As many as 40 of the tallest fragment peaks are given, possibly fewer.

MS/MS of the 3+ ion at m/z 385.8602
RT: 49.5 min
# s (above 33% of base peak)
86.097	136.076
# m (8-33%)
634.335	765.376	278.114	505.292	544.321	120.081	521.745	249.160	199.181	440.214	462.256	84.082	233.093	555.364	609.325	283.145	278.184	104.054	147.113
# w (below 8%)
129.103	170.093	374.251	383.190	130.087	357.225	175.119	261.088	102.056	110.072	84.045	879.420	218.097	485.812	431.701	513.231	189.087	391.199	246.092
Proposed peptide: IYNMEMARK (confidence 0.99)
Modified residues: none | Elemental formula: C49H82N14O14S2 | Monoisotopic mass: 1154.5576 Da | Mass error: +1.0 ppm | Matched intensity: 76% | Protein: Small ribosomal subunit protein bS21m (Mrps21, P58059) | Location: 63-71 | Protein's organism: Mus musculus | Neutral mass: 1154.559 Da
What each peak is: 147.113 -> y1, 374.251 -> y3, 505.292 -> y4, 634.335 -> y5, 765.376 -> y6, 383.190 -> y6(2+), 879.420 -> y7, 440.214 -> y7(2+), 521.745 -> y8(2+), 391.199 -> b3, 129.103 -> y1-18, 130.087 -> y1-17, 357.225 -> y3-17, 431.701 -> y7-17(2+), 513.231 -> y8-17(2+), 249.160 -> a2, 218.097 -> int NM-28, 246.092 -> int NM, 261.088 -> int ME, 278.114 -> int YN, 84.045 -> imm. E-18, 84.082 -> imm. K-17, 86.097 -> imm. L/I, 102.056 -> imm. E, 104.054 -> imm. M, 136.076 -> imm. Y

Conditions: The sample material stems from Mus musculus. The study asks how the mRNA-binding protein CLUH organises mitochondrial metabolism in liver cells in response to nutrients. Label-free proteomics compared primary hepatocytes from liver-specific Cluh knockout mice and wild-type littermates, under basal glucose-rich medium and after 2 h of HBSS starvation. Experimental condition: material: primary hepatocytes; genotype: liver-specific Cluh knockout. The digestion used trypsin. Instrument: Q Exactive (fragmentation by HCD).